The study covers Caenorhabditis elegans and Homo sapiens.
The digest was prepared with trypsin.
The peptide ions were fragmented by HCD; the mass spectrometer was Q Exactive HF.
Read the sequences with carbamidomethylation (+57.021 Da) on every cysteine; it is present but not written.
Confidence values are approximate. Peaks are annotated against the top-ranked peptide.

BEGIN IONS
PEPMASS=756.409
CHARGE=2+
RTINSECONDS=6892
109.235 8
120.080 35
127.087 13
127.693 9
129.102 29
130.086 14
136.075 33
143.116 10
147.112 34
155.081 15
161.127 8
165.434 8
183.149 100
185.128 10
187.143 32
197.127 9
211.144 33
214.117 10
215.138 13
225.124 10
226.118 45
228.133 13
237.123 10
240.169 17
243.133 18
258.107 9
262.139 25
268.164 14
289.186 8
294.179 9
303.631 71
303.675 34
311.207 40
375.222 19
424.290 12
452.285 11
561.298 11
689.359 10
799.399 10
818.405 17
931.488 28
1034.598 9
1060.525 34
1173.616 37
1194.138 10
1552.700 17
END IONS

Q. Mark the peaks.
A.
mz,ion
129.102,y1-H2O
130.086,y1-NH3
147.112,y1
226.118,b3
262.139,y2
268.164,internal-GPI
375.222,y3
424.290,a5
452.285,b5
561.298,y4
689.359,y5
818.405,y6
931.488,y7
1060.525,y8
1173.616,y9

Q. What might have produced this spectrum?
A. {"AGPILELEQWIDK": "99%"}

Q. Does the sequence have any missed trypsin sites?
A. No missed sites.

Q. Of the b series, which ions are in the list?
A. b3 and b5.

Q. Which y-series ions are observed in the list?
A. y1, y2, y3, y4, y5, y6, y7, y8 and y9.